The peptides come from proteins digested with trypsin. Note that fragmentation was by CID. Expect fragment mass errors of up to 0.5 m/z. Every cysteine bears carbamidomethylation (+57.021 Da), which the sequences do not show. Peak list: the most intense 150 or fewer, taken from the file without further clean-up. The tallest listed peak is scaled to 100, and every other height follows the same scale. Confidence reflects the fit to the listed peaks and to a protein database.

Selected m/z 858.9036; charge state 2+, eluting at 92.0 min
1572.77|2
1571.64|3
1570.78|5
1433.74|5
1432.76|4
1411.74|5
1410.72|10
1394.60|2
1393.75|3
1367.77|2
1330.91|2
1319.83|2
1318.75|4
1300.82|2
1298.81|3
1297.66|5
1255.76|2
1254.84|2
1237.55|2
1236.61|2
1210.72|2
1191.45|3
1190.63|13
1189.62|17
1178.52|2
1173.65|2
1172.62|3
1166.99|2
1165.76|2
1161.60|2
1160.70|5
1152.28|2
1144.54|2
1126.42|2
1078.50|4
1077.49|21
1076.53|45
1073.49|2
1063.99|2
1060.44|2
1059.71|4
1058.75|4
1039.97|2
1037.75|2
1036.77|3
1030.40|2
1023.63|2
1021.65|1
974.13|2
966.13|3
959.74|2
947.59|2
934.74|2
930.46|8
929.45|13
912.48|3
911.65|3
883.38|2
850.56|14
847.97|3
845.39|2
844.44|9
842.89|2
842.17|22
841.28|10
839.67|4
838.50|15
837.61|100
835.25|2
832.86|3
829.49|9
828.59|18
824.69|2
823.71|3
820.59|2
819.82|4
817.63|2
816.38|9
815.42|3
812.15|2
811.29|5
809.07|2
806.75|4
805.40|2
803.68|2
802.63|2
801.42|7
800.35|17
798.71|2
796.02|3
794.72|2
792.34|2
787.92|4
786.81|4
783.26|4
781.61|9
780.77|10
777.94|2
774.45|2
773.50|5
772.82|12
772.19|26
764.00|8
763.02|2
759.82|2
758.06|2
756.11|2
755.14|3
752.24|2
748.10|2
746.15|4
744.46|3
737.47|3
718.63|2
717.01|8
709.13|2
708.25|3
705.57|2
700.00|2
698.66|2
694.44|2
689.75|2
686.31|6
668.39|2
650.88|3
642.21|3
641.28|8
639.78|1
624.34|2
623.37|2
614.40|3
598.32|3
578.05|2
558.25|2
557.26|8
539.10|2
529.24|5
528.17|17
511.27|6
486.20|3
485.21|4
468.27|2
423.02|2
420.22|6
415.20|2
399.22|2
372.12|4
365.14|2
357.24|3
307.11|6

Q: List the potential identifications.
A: {"[Carbamyl]-IQNEIFENEHICK": "probable, 90%"}

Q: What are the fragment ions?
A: 1076.53 -> y8, 1077.49 -> y8 13C, 800.35 -> y6, 528.17 -> b4, 1189.62 -> y9, 1190.63 -> y9 13C, 929.45 -> y7, 1410.72 -> b11, 780.77 -> y12^2+, 717.01 -> y11^2+, 557.26 -> y4, 930.46 -> y7 13C, 641.28 -> b5, 801.42 -> y6 13C, 686.31 -> y5, 420.22 -> y3, 511.27 -> b4-17, 307.11 -> y2, 529.24 -> b4 13C, 1411.74 -> b11 13C, 1297.66 -> b10, 1570.78 -> b12, 1432.76 -> y11, 1571.64 -> b12 13C, 912.48 -> y7-17, 642.21 -> b5 13C, 1172.62 -> y9-17, 1298.81 -> b10 13C, 624.34 -> b5-17, 558.25 -> y4 13C, 623.37 -> b5-18, 1173.65 -> y9-17 13C

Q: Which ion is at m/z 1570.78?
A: The peak at m/z 1570.78 is assigned to b12, which represents the first 12 residues (IQNEIFENEHIC), charge 1+.

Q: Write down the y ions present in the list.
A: y2, y3, y4, y5, y6, y7, y8, y9, y11 and y12.